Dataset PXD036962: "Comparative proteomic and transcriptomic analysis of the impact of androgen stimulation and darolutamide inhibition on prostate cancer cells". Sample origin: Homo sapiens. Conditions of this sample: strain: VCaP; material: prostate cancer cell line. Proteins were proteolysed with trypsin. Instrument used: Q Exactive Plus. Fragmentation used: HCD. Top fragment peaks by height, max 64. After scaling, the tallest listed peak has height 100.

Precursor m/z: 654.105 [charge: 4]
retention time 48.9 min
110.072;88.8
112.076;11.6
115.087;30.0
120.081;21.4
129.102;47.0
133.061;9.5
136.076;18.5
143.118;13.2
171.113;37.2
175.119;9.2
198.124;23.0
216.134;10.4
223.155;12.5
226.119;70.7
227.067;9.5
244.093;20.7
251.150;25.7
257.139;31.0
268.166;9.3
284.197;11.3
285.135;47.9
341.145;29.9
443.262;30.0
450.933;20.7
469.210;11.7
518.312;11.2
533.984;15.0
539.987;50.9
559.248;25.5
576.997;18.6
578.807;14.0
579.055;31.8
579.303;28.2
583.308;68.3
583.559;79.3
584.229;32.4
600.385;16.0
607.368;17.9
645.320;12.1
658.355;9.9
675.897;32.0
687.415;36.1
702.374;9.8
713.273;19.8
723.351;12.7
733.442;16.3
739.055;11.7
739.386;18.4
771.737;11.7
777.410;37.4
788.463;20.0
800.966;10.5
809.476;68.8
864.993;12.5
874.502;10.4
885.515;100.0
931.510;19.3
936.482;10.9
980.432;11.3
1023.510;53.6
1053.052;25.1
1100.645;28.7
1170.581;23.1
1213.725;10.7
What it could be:
* LGLPQDQDEPGLHLSKPTSSIRPK: 0.99
Modifications: none
Formula: C114H189N33O37
Calculated monoisotopic mass: 2612.3922 Da
Matched intensity: 68%
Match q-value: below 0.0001
Protein: Specifically androgen-regulated gene protein (SARG, Q9BW04)
Protein positions: 354-377
Taxon: Homo sapiens
Precursor neutral mass: 2612.391 Da
Stretches of unproven order: L1-G2, P4-Q5, D6-Q7, D8-E9, P10-L12, S15-K16, S20-K24
Explained peaks: 110.07 -> H immonium, 129.10 -> y1-H2O, 143.12 -> a2, 171.11 -> b2, 198.12 -> int(PQ-CO), 216.13 -> int(SK), 223.16 -> int(LH-CO), 226.12 -> int(PQ), 244.09 -> int(QD), 251.15 -> int(LH), 268.17 -> int(GLP), 284.20 -> b3, 341.15 -> int(PQD), 443.26 -> y8²⁺, 450.93 -> y12³⁺, 518.31 -> int(PGLHL), 539.99 -> y15³⁺, 583.31 -> y21⁴⁺, 583.56 -> y21⁴⁺ M+1, 584.23 -> int(PQDQD), 600.39 -> y5, 607.37 -> y11²⁺, 675.90 -> y12²⁺, 687.42 -> y6, 702.37 -> y19³⁺, 713.27 -> int(PQDQDE), 777.41 -> y21³⁺, 788.46 -> y7, 800.97 -> y15-NH3²⁺, 809.48 -> y15²⁺, 864.99 -> y16-H2O²⁺, 885.52 -> y8, 931.51 -> y17²⁺, 1053.05 -> y19²⁺, 1100.65 -> y10, 1213.73 -> y11